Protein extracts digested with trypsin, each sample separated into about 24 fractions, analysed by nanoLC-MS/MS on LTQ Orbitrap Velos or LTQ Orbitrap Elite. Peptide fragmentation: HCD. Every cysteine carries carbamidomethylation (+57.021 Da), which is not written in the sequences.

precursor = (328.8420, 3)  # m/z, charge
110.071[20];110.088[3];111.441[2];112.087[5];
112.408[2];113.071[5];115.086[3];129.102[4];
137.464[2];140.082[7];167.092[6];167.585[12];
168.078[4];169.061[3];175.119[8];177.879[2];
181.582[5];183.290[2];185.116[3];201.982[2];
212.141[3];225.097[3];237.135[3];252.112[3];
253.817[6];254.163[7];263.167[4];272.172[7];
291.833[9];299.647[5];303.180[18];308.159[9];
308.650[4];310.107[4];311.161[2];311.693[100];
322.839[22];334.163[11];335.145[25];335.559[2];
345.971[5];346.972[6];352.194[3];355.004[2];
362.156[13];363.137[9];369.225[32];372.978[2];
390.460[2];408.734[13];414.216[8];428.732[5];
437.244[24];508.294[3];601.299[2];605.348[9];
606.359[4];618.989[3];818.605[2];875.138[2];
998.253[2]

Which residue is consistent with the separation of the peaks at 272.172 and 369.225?
The spacing of 97.053 matches proline (P), whose residue mass is 97.053.

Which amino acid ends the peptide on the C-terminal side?
Arginine [R].

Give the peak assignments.
| m/z | ion |
|---|---|
| 175.119 | y_1 |
| 272.172 | y_2 |
| 369.225 | y_3 |
| 185.116 | y_3++ |
| 263.167 | y_4++ |
| 311.693 | y_5++ |
| 253.817 | y_6+++ |
| 408.734 | y_7++ |
| 437.244 | y_8++ |
| 291.833 | y_8+++ |
| 169.061 | b_2 |
| 363.137 | b_4 |
| 308.650 | b_6++ |
| 254.163 | y_2-H2O |
| 508.294 | y_4-NH3 |
| 605.348 | y_5-NH3 |
| 303.180 | y_5-NH3++ |
| 428.732 | y_8-NH3++ |
| 299.647 | b_6-H2O++ |
| 335.145 | a_4 |
| 322.839 | precursor-H2O+++ |
| 252.112 | internal-GGH |
| 110.071 | Imm-H |
| 112.087 | Imm-R-NH3 |

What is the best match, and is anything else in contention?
{"(-17.03)-QGGHPRPPR": 0.99}